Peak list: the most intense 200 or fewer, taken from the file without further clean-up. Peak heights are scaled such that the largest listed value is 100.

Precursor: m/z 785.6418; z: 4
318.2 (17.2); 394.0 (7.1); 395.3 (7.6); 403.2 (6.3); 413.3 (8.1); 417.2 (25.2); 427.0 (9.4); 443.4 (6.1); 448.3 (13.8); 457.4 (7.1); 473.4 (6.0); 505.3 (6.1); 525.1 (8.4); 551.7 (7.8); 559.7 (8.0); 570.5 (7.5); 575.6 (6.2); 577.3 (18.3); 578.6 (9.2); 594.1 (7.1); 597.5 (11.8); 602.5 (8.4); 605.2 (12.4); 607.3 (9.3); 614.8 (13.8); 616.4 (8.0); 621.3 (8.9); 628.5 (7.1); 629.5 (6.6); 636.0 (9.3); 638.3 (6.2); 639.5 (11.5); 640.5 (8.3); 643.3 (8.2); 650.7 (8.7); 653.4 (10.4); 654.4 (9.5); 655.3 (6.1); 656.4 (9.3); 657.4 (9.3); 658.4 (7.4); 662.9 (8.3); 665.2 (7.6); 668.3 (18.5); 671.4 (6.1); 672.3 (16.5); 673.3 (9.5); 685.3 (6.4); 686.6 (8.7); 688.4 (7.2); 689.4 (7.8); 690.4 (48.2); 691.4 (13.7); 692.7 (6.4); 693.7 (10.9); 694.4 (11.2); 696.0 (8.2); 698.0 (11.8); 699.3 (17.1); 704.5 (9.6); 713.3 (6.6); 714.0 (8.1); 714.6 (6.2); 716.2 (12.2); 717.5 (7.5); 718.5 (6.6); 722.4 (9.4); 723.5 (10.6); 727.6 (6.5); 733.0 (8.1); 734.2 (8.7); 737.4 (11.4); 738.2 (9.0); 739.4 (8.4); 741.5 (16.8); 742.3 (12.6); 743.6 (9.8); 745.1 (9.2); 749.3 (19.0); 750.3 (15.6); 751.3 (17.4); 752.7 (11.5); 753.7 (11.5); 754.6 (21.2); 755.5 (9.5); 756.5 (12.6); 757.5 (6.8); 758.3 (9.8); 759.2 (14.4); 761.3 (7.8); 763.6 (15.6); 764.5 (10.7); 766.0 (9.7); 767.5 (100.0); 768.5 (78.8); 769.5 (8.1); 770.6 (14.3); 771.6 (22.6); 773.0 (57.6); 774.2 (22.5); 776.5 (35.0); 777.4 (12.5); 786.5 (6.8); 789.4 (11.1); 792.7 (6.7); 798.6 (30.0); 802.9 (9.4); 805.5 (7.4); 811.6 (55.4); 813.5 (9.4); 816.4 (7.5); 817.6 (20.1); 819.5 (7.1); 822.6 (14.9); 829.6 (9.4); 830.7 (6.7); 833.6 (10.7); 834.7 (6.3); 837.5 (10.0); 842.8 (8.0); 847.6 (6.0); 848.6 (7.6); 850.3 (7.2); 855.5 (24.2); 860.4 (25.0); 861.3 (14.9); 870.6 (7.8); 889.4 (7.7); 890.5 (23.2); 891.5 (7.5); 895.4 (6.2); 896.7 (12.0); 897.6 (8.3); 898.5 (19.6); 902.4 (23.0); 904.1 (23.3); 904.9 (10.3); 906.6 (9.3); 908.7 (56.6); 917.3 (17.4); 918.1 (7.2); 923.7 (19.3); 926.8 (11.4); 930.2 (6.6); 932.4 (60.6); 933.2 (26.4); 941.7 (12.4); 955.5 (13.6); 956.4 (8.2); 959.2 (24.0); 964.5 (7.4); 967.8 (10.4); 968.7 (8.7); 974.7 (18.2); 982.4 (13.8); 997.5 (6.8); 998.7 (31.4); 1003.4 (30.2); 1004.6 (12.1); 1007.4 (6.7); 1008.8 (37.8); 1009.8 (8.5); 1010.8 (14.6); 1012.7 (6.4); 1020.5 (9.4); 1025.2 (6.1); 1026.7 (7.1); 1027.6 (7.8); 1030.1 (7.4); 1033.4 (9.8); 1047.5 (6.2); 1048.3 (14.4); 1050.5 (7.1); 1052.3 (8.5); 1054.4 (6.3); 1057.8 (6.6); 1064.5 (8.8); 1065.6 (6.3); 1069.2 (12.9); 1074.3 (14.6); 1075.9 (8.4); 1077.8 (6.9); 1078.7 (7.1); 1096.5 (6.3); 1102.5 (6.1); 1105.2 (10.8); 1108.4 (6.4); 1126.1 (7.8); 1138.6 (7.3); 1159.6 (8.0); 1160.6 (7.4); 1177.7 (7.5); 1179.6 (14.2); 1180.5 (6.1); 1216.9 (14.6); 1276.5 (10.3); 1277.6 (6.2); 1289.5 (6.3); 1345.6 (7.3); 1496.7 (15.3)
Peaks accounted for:
* 318.2 = b3
* 417.2 = b4
* 448.3 = y4
* 577.3 = y5
* 690.4 = y6
* 691.4 = y6 isotope
* 773.0 = y15++
* 789.4 = y7
* 798.6 = b16++
* 819.5 = b8
* 822.6 = y16++
* 890.5 = y8
* 891.5 = y8 isotope
* 904.1 = y17++
* 932.4 = y18++
* 1003.4 = y9
* 1004.6 = y9 isotope
* 1010.8 = y20++ or b21-H2O++
* 1069.2 = b22++
* 1159.6 = y11
* 1160.6 = y11 isotope
* 1177.7 = b12
* 1345.6 = y13
* 1496.7 = b15
Suggested sequence: AFVVPGFTDADGVGYVAQGEGVLTVIEN(+0.98)GEK [95%]
Modified residues: deamidation on N28
Formula: C141H215N33O48
Monoisotopic mass: 3138.5397 Da
Intensity explained: 19%
Backbone bonds with an ion: 16 of 30
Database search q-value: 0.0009
Stretches of unproven order: A1-V3, P5-T8, D9-G12, A17-Q18, G19-E20, G21-V22, N28-K31

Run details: The sample was digested using trypsin. Instrument: LTQ Orbitrap Velos (fragmentation by CID). Fragment tolerance: 0.5 m/z.